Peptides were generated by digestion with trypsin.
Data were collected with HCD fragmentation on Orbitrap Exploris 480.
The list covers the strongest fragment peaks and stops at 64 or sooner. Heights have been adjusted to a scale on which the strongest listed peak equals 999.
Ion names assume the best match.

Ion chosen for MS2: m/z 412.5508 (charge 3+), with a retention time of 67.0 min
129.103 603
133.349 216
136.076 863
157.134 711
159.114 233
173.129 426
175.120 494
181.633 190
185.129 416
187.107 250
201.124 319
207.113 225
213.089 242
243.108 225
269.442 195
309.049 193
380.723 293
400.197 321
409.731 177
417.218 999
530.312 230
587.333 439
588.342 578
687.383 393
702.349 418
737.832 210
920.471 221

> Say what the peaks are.
y1 +R at 175.12, y3 +NQ at 417.22, y4 +L at 530.31, y5 +G at 587.33, y6 +D at 702.35, b2 +AL at 185.13, y3-NH3 at 400.20, a2 at 157.13, internal-VS-CO at 159.11, internal-VS at 187.11, internal-NQ at 243.11, imm. Y at 136.08

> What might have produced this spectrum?
ALVSYDGLNQR
Reliability: almost certain
Also possible: none in contention